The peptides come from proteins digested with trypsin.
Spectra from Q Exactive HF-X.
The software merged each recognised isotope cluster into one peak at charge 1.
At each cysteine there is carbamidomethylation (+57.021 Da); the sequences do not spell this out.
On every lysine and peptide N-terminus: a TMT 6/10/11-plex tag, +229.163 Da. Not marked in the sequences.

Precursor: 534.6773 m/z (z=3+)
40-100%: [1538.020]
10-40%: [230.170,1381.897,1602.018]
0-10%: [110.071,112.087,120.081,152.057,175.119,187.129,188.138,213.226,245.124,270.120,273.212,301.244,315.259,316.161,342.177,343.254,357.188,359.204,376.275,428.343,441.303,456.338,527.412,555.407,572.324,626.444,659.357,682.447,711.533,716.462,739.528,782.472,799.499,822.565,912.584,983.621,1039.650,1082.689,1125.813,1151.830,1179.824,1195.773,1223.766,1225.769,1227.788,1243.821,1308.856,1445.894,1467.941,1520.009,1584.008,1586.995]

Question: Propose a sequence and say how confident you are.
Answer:
* LIVALM(+15.99)KPSR - confident, 99%

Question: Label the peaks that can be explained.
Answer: 230.170 (tag ion) | 1602.018 (parent) | 626.444 (b4) | 343.254 (b1) | 1195.773 (y9-CH4SO) | 1179.824 (b7-CH4SO) | 1082.689 (y8-CH4SO) | 456.338 (b2) | 555.407 (b3) | 175.119 (y1) | 983.621 (y7-CH4SO) | 342.177 (y3-NH3) | 359.204 (y3) | 315.259 (a1) | 799.499 (y5-CH4SO) | 912.584 (y6-CH4SO) | 527.412 (a3) | 716.462 (y4) | 739.528 (b5) | 428.343 (a2) | 245.124 (y2-NH3) | 112.087 (immonium R-NH3) | 1243.821 (b7) | 711.533 (a5) | 822.565 (b6-CH4SO)

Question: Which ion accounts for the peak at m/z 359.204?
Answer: Identity of m/z 359.204: y3 - the last 3 residues (PSR), charge 1+.